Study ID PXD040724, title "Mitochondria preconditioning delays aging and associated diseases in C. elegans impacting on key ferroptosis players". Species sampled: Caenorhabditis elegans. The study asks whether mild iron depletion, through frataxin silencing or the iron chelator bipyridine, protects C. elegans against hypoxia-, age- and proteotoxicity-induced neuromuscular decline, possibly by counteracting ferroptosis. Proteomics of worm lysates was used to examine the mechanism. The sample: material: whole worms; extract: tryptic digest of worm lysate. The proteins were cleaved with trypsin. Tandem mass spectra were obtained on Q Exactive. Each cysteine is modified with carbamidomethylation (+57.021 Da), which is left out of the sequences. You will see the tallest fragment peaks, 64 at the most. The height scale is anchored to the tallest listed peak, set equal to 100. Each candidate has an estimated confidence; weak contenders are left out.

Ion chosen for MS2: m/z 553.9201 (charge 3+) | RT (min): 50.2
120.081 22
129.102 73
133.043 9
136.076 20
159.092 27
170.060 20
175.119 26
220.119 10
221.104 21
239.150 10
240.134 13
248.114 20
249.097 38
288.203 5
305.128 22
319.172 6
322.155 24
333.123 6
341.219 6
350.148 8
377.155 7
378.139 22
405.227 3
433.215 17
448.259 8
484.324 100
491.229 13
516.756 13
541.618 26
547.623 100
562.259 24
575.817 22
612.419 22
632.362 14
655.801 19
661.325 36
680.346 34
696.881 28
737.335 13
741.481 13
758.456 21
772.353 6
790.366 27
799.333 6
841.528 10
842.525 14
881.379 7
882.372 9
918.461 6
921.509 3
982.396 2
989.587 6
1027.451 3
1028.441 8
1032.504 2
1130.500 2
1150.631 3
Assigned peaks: immonium Y at 136.076; immonium W at 159.092; y1 at 175.119; y3 at 319.172; a2 at 322.155; b2 at 350.148; y4 at 433.215; y9++ at 516.756; y5 at 562.259; y11++ at 655.801; y6 at 661.325; y12++ at 737.335; y7-H2O at 772.353; y7 at 790.366; y8 at 918.461; b7-NH3 at 982.396; y9 at 1032.504; y10-NH3 at 1130.500
Peptide call: WYYDNKEVENSGR
P(correct): 99%
Lower-ranked matches: n/a
Elemental formula: C73H102N20O25; Precursor error: +3.6 ppm; Explained intensity: 26%; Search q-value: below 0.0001; From protein: Disorganized muscle protein 1 (dim-1, Q18066); Residues: 355-367; Organism: Caenorhabditis elegans; Measured neutral mass: 1658.738 Da; Order not shown by the fragments: Y3-D4, S11-G12